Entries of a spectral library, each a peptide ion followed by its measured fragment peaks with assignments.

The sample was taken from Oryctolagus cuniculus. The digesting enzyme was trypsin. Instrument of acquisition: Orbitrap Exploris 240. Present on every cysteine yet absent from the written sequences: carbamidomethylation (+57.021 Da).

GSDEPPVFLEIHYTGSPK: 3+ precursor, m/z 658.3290
110.071 [100] (immonium H) / 117.066 [13] (a2) / 119.082 [12] / 120.081 [90] (immonium F) /
126.055 [12] / 127.050 [26] (b2-18) / 129.102 [71] (y1-18) / 130.066 [13] /
130.086 [17] (y1-17) / 133.043 [49] / 136.076 [62] (immonium Y) / 143.118 [15] /
145.061 [16] (b2) / 147.113 [35] (y1) / 157.134 [15] / 159.113 [14] /
169.134 [46] (int. PV-28) / 173.129 [12] / 175.119 [51] / 183.150 [12] /
185.056 [20] / 197.129 [34] (int. PV) / 215.139 [13] / 217.081 [15] (int. DE-28) /
223.156 [16] (int. IH-28) / 233.165 [16] / 235.120 [34] / 242.078 [54] (b3-18) /
244.166 [46] (y2) / 245.077 [35] (int. DE) / 251.150 [21] (int. IH) / 260.087 [24] (b3) /
294.181 [14] (int. PPV) / 344.199 [18] (int. PVF) / 441.254 [12] / 489.268 [19] (y5) /
503.295 [32] / 528.954 [14] / 529.286 [17] / 568.290 [23] /
616.387 [13] / 646.343 [18] (y11^2+) / 652.325 [28] (y6) / 653.360 [15] /
681.379 [30] / 714.433 [13] / 730.426 [15] / 744.401 [25] (y13^2+) /
784.424 [13] / 789.392 [33] (y7) / 792.926 [55] (y14^2+) / 794.456 [14] /
796.460 [17] / 797.390 [14] / 817.457 [17] / 862.530 [23] /
878.500 [12] / 897.500 [16] / 902.477 [22] (y8) / 914.510 [61] /
915.511 [68] / 1031.522 [26] (y9) / 1144.600 [20] (y10) / 1291.672 [29] (y11)
How sure: confident

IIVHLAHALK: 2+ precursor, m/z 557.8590
110.071 [24] (immonium H) / 112.087 [11] / 113.071 [4] / 115.087 [8] /
116.071 [6] / 120.081 [8] / 129.066 [4] / 129.102 [41] (y1-18) /
130.086 [12] (y1-17) / 136.076 [12] / 147.113 [19] (y1) / 157.110 [4] /
157.134 [9] / 158.092 [22] / 159.092 [4] / 175.119 [100] /
185.128 [17] / 186.123 [3] / 199.181 [27] (a2) / 200.103 [16] /
209.105 [3] / 227.176 [16] (b2) / 229.130 [21] / 237.135 [5] /
246.156 [11] / 260.197 [7] (y2) / 271.141 [7] / 296.168 [4] /
297.156 [5] / 299.136 [4] / 313.187 [50] / 322.188 [4] (int. HLA) /
331.231 [3] (y3) / 339.175 [18] / 340.161 [23] / 357.188 [33] /
374.213 [6] / 384.225 [18] / 392.746 [6] (b7^2+) / 395.240 [10] (y7^2+) /
411.199 [8] / 427.231 [6] / 428.222 [21] / 444.773 [6] (y8^2+) /
445.253 [6] / 468.296 [5] (y4) / 516.317 [6] / 523.300 [4] /
524.283 [11] / 530.284 [4] / 539.331 [11] (y5) / 540.324 [19] /
541.310 [56] / 573.314 [4] / 629.351 [5] / 643.373 [3] /
652.415 [12] (y6) / 660.349 [4] / 702.358 [4] / 742.440 [4] /
789.472 [12] (y7) / 823.408 [5] / 874.483 [5] / 888.547 [12] (y8)
How sure: confident